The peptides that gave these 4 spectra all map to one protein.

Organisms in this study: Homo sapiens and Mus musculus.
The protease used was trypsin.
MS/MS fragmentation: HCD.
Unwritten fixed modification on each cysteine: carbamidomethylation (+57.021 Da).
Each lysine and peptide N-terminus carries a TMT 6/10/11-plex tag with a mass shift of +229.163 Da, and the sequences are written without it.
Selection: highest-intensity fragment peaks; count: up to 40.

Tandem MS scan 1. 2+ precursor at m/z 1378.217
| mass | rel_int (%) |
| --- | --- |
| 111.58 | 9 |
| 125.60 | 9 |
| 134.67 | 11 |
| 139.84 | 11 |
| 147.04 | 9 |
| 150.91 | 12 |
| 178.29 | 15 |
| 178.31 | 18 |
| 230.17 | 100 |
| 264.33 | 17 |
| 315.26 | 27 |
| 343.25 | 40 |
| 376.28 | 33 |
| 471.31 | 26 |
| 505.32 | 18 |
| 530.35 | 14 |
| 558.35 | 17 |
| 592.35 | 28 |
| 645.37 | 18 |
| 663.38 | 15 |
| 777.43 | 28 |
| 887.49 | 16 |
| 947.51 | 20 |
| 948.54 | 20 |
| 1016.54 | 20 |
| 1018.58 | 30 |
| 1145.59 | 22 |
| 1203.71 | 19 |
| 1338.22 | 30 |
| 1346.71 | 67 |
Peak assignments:
  230.17 whole tag
  315.26 a1
  343.25 b1
  376.28 y1
  471.31 b2
  505.32 y2
  530.35 a3
  558.35 b3
  592.35 y3
  645.37 b4
  663.38 y4
  777.43 y5
  887.49 b6
  1016.54 b7
  1018.58 y8
  1145.59 b8
Suggested sequence: IQSSLEEENM(+15.99)FAIAGINASEK
Match confidence: 99%

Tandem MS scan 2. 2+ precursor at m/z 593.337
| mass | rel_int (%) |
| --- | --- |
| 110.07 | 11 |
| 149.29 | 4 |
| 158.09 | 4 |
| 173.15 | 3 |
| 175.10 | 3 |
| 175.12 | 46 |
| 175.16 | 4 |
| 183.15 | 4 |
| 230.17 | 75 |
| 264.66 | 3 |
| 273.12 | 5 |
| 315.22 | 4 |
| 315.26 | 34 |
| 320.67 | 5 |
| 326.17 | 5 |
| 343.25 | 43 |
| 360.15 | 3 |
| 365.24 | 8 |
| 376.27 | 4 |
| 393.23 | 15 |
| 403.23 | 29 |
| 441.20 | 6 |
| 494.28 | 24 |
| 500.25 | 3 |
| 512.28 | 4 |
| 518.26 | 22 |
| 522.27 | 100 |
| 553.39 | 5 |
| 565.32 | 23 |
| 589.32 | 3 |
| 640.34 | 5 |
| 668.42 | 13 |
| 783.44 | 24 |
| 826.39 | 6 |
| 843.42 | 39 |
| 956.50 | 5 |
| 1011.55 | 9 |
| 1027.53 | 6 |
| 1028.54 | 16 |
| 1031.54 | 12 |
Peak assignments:
  158.09 y1-NH3
  175.12 y1
  230.17 whole tag
  273.12 y2-NH3
  315.26 a1
  326.17 int(PLD)
  343.25 b1
  403.23 y3
  441.20 int(PLDD)
  500.25 y4-H2O
  518.26 y4
  553.39 b3
  668.42 b4
  783.44 b5
  826.39 y7-NH3
  843.42 y7
  1011.55 b7
Suggested sequence: LPLDDLDR
Match confidence: 95%

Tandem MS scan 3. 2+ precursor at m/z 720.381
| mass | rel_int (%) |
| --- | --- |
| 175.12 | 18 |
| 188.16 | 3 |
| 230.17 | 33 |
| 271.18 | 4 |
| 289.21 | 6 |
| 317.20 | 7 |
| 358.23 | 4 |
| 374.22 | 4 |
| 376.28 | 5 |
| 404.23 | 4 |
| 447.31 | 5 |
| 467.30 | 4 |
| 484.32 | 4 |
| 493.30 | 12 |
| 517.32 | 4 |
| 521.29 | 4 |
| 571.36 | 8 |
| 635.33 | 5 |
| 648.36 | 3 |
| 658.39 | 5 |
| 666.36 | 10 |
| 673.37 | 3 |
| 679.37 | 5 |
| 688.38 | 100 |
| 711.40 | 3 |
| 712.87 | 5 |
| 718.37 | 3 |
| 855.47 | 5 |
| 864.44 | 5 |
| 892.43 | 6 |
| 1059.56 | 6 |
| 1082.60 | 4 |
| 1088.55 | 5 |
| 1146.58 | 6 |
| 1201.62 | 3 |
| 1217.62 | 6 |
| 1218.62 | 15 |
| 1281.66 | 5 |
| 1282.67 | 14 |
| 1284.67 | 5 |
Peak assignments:
  175.12 y1
  230.17 whole tag
  271.18 y2-NH3
  289.21 a1
  317.20 b1
  374.22 b2
  467.30 y4-NH3
  484.32 y4
  493.30 a3
  521.29 b3
  571.36 y5
  635.33 b5
  658.39 y6
  688.38 prec-CH4SO^2
  718.37 b6-CH4SO
  855.47 y9-CH4SO
  892.43 b8-CH4SO
  1059.56 y11-CH4SO
Suggested sequence: SGFGGM(+15.99)SSPVIR
Match confidence: 99%

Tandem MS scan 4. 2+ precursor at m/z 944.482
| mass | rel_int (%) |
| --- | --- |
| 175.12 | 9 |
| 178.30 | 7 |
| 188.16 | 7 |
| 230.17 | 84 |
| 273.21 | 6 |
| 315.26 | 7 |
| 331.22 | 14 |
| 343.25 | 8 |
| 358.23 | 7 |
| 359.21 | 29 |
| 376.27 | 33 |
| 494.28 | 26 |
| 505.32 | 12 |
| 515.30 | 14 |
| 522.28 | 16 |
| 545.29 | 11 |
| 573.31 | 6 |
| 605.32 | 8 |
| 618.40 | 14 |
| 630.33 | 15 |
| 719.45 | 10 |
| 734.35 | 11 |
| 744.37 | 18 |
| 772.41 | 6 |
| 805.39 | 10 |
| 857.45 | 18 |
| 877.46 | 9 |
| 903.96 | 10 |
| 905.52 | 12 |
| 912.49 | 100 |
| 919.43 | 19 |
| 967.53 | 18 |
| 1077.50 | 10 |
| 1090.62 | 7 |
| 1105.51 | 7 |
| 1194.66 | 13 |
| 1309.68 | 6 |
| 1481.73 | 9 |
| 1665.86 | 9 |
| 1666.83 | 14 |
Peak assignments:
  230.17 whole tag
  331.22 a1
  359.21 b1
  376.27 y1
  494.28 a2
  505.32 y2
  522.28 b2
  618.40 y3
  719.45 y4
  734.35 b4-CH4SO
  805.39 b5-CH4SO
  905.52 y5
  912.49 prec-CH4SO^2
  1090.62 y7
Suggested sequence: EYM(+15.99)EANWTLEK
Match confidence: 99%

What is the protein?
Nuclear pore complex protein Nup107 (Nup107, Q8BH74, Mus musculus).

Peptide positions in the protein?
SGFGGMSSPVIR (4-15), IQSSLEEENMFAIAGINASEK (231-251), LPLDDLDR (334-341), EYMEANWTLEK (482-492).

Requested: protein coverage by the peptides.
Covered: 52 of 926 residues = 6%.